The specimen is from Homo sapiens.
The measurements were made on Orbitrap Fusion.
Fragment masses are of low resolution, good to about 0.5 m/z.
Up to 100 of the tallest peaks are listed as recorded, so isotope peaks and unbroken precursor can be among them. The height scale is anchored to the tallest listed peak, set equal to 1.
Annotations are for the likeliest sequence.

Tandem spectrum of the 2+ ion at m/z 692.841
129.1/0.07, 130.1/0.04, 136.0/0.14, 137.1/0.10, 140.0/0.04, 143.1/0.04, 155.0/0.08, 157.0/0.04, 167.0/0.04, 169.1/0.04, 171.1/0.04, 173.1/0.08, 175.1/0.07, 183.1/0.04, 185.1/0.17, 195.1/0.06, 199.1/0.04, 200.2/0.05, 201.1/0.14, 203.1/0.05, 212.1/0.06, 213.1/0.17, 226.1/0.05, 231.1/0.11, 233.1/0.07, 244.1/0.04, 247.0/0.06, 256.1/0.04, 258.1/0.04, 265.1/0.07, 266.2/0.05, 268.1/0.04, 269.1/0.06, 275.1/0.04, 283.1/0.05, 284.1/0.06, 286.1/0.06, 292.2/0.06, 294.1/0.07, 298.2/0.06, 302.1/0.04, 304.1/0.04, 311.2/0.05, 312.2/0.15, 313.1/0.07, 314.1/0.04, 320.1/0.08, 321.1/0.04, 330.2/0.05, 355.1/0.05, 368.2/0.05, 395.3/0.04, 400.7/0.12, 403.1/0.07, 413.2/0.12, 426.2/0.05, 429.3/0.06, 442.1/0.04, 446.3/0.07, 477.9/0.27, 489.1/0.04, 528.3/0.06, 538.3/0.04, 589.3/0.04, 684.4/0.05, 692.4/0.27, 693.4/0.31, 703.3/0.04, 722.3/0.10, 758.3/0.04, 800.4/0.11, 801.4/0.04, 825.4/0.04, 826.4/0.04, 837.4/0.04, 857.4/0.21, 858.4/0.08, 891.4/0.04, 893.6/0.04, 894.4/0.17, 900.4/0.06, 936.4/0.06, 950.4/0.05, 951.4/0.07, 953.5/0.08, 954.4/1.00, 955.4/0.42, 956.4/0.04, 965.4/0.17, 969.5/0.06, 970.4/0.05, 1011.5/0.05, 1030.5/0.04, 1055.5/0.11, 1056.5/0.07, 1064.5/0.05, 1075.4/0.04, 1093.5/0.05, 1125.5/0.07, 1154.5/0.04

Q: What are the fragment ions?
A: y1 (185.1) | a2 (203.1) | b2-H2O (213.1) | b2 (231.1) | a3 (302.1) | b3-H2O (312.2) | y2 (314.1) | b3 (330.2) | y6(2+) (400.7) | a4 (403.1) | b4-H2O (413.2) | y3 (442.1) | y8(2+) (477.9) | b5 (528.3) | y4 (589.3) | y5 (703.3) | y6 (800.4) | y6 M+1 (801.4) | y7 (857.4) | y7 M+1 (858.4) | y8-H2O (936.4) | y8 (954.4) | y8 M+1 (955.4) | y9 (1055.5) | y9 M+1 (1056.5) | y10 (1154.5)

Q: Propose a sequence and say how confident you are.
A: ETVTPGPNFQER[Label:13C(6)15N(4)] (firm)